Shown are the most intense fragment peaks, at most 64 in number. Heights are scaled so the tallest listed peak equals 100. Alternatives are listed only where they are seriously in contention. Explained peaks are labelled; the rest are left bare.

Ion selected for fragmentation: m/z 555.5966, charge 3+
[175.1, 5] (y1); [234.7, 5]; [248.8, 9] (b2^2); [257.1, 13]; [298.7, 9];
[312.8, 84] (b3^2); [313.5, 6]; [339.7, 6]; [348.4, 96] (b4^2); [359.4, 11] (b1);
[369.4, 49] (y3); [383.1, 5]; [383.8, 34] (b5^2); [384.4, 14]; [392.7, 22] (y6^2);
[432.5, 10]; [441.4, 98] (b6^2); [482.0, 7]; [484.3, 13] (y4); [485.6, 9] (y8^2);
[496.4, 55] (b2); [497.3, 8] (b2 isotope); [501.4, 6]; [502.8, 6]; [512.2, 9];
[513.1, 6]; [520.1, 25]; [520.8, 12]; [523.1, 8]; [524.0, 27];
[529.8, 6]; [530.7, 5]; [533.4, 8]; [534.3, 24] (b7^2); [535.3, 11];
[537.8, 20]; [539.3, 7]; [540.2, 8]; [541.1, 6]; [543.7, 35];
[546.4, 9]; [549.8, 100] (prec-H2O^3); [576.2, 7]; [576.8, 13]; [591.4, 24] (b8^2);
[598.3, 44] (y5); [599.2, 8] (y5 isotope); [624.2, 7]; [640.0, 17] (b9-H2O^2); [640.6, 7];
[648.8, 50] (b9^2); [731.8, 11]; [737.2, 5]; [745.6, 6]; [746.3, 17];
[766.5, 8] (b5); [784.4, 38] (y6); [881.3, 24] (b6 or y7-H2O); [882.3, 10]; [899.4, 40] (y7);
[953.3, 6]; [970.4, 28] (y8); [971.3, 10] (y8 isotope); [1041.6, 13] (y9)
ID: [TMT6plex]-EHQAADWNDGHR, 99%
Mods: a TMT 6/10/11-plex tag on the N-terminus
Elemental formula: C67[13C]4H102N23[15N]O23
Calculated mass: 1663.7654 Da
Intensity explained: 71%
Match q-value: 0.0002
Taxon: Paratrimastix pyriformis
Stretches of unproven order: G10-H11

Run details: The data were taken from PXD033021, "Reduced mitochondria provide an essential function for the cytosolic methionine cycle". The sample was sourced from Paratrimastix pyriformis. Conditions of this sample: material: cells; tmt channels: differential centrifugation subcellular fractions (LOPIT). Enzymatic digestion was performed using trypsin. Spectra were recorded on Orbitrap Fusion using CID fragmentation. MS2 resolution: low (0.5 m/z tolerance).